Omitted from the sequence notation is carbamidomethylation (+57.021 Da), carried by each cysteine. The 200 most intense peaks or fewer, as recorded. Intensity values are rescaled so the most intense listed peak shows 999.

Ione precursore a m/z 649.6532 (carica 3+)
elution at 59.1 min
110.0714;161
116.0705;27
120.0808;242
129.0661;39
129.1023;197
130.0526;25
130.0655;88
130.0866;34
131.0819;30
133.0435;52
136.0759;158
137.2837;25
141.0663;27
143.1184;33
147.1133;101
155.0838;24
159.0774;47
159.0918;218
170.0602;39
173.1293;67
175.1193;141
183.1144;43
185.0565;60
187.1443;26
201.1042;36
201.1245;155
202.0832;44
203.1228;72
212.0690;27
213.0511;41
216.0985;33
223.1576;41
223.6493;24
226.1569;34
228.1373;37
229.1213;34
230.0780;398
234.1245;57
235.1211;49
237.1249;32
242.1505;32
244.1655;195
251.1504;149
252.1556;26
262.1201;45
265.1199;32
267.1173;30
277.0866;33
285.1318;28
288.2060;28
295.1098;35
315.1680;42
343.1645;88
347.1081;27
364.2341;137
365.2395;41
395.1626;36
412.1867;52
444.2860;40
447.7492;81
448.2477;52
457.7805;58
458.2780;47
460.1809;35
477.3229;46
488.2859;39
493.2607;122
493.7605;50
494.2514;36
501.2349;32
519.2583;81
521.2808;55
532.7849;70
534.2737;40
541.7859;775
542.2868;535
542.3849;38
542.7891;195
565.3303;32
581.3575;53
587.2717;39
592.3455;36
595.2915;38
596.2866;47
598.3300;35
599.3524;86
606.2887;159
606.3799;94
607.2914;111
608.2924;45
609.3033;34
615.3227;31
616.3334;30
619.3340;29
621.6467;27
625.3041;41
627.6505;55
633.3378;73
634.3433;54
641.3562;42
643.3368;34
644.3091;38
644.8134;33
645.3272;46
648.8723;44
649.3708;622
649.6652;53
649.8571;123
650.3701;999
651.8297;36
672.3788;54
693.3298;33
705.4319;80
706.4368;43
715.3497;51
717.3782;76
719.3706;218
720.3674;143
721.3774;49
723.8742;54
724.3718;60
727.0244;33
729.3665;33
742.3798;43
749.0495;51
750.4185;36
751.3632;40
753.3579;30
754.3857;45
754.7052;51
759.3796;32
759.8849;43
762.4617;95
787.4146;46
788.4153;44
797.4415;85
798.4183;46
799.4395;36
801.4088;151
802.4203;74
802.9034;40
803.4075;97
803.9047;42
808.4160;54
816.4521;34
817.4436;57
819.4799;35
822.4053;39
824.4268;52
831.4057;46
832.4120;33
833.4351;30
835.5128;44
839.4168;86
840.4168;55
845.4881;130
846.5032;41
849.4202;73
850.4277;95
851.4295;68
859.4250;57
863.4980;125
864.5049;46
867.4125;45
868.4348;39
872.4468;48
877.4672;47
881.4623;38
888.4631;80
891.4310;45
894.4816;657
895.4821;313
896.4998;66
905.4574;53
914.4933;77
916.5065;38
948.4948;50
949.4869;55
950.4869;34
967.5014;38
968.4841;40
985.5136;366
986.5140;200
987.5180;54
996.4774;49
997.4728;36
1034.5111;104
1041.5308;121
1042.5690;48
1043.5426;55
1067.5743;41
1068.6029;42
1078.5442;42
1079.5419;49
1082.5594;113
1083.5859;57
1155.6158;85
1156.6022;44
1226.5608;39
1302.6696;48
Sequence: DNLSAGSFNFPSEGHLVR, 99%
Modified residues: none | Elemental formula: C85H127N25O28 | Theoretical neutral mass: 1945.9282 Da | Backbone bonds with an ion: 11 of 17 | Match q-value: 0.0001 | From protein: Dynein axonemal assembly factor 9 (Dnaaf9, Q7TT23) | Position in protein: 298-315 | Taxon: Mus musculus | Neutral mass: 1945.938 Da | Stretches of unproven order: D1-N2, G6-S7, S12-E13, G14-V17
Fragment assignments: 110.0714: imm(H), 120.0808: imm(F), 175.1193: y1, 202.0832: a2, 212.0690: b2-H2O, 213.0511: b2-NH3, 216.0985: int SAG, 230.0780: b2, 315.1680: a3, 343.1645: b3, 412.1867: b4-H2O, 447.7492: y8^2, 448.2477: y8^2 13C, 501.2349: b5, 521.2808: y9^2, 581.3575: y5, 643.3368: y11-NH3^2, 651.8297: y11^2, 715.3497: y13-NH3^2, 723.8742: y13^2, 724.3718: y13^2 13C, 759.3796: y14^2, 759.8849: y14^2 13C, 797.4415: y7, 802.9034: y15^2, 850.4277: y16-H2O^2, 859.4250: y16^2, 877.4672: y8-NH3, 894.4816: y8, 895.4821: y8 13C, 1041.5308: y9, 1155.6158: y10, 1302.6696: y11
Further peaks fit a co-eluting peptide: LHIIEVGTPPTGNQPFPK, 3+, precursor 649.02. Ions: 147.1133: y1, 244.1655: y2, 251.1504: b2, 364.2341: b3, 477.3229: b4, 705.4319: b6, 762.4617: b7, 787.4146: y7, 888.4631: y8, 985.5136: y9

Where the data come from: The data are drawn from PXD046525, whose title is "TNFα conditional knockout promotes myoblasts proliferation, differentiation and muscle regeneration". The sample was obtained from Mus musculus. Sample conditions: material: primary myoblasts; genotype: floxed control (Tnf flox); time: 2 days differentiation; extract: cytoplasmic protein fraction. The digestion used trypsin. Tandem mass spectra were obtained on Orbitrap Exploris 480 by means of HCD fragmentation.